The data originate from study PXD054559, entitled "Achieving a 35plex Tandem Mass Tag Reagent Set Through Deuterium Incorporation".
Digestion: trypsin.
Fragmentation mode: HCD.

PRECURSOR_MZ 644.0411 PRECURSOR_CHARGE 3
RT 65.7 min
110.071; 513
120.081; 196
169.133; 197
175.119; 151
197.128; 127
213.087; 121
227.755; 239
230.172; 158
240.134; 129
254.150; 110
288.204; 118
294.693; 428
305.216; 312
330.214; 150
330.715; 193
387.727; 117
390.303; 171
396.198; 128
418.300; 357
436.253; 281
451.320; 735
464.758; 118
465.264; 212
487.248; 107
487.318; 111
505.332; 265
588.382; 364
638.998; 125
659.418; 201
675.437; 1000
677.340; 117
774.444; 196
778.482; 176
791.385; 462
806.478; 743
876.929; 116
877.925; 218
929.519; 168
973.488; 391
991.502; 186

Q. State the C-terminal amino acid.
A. Lysine (K).

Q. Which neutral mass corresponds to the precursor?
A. The m/z less the proton mass (1.00728), all multiplied by 3, is 1929.101 Da.

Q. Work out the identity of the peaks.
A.
| m/z | ion |
|---|---|
| 451.32 | y1 |
| 588.38 | y2 |
| 294.69 | y2^2 |
| 659.42 | y3 |
| 330.21 | y3^2 |
| 774.44 | y4 |
| 387.73 | y4^2 |
| 436.25 | y5^2 |
| 464.76 | y6^2 |
| 418.30 | b1 |
| 505.33 | b2 |
| 675.44 | b4 |
| 806.48 | b5 |
| 487.32 | b2-H2O |
| 390.30 | a1 |
| 778.48 | a5 |
| 169.13 | int(PV-CO) |
| 197.13 | int(PV) |
| 213.09 | int(PN[Deamidated]) |
| 254.15 | int(PVG) |
| 110.07 | Imm-H |
| 305.22 | tag ion |

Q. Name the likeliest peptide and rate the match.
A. [TMTpro]-ISLGMPVGPN[Deamidated]AHK[TMTpro]
Estimated confidence: very strong

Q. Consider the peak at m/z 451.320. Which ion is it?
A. m/z 451.320 is labelled y1, which refers to the last residue (K), charge 1+.

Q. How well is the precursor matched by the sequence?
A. Using the theoretical m/z of 644.0407, one obtains an error of +0.6 ppm.